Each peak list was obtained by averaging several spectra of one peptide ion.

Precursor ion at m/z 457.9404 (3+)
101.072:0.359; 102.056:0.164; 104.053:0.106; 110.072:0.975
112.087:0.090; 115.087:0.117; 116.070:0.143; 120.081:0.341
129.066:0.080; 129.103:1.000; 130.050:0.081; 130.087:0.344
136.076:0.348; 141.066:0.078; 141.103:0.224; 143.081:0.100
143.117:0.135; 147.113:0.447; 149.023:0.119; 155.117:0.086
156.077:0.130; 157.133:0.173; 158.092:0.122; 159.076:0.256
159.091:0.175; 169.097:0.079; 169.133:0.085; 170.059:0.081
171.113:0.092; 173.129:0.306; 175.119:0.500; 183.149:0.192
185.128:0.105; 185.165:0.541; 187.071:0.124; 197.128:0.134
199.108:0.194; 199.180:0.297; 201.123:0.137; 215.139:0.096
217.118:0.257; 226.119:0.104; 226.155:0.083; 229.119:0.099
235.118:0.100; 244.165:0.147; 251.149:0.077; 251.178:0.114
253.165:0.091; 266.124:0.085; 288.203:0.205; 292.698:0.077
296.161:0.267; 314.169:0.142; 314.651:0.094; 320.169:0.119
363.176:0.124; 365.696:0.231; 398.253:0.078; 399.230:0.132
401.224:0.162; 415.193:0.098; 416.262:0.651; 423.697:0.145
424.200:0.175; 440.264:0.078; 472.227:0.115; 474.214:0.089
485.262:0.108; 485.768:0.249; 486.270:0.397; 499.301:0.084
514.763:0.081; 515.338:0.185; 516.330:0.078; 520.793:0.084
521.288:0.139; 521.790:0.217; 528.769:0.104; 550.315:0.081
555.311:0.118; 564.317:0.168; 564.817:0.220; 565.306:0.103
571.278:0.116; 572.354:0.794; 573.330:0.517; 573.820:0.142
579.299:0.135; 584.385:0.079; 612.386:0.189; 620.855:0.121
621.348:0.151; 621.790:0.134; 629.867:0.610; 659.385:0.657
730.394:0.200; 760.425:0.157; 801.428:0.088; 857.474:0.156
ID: LLRTQTSGVQIR (99%)
PTMs: none
Elemental formula: C58H106N20O18
Bond coverage: 9 of 11
Protein match: Phenylalanine--tRNA ligase alpha subunit (pheS, P08312)
Order not fixed by the main ion series: R3-Q5
Labelled peaks: immonium Q (101.072) | immonium R-NH3 (112.087) | y1-NH3 (158.092) | y1 (175.119) | a2 (199.180) | y2 (288.203) | y3-H2O (398.253) | y3-NH3 (399.230) | y3 (416.262) | y9-H2O++ (486.270) | internal-LRTQ (499.301) | y4 (515.338) | y10-H2O++ (564.317) | y10-NH3++ (564.817) | y5 (572.354) | y10++ (573.330) | a5 (584.385) | b5 (612.386) | y11-H2O++ (620.855) | y11-NH3++ (621.348) | y11++ (629.867) | y6 (659.385) | y7 (760.425) | b8 (857.474)

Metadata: The sample originates from Escherichia coli. Precursors were fragmented using HCD.